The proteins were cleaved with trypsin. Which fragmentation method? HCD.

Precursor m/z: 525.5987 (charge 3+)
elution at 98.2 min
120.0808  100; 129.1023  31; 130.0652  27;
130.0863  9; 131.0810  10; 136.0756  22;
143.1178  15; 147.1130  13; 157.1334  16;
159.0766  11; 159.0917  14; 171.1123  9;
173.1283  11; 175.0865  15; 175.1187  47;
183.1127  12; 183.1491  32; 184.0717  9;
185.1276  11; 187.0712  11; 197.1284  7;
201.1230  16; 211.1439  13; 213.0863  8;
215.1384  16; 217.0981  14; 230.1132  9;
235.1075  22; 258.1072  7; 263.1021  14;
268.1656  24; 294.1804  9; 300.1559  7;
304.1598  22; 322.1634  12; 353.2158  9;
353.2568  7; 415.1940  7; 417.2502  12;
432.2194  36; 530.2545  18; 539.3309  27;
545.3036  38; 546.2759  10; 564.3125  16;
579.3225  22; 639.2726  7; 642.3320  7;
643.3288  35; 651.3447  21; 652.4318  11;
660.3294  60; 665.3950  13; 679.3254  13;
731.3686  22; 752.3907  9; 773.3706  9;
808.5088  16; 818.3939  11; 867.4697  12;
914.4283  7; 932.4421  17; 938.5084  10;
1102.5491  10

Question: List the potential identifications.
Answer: FDPLGLGGSADLQER, 99%

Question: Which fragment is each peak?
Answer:
120.0808: Imm-F
660.3294: y5
175.1187: y1
545.3036: y4
432.2194: y3
268.1656: internal PLG
731.3686: y6
235.1075: a2
304.1598: y2
530.2545: b5
932.4421: y9
263.1021: b2
818.3939: y7
1102.5491: y11
415.1940: y3-NH3
300.1559: internal ADL
914.4283: y9-H2O

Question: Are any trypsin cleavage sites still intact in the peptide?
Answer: No, none.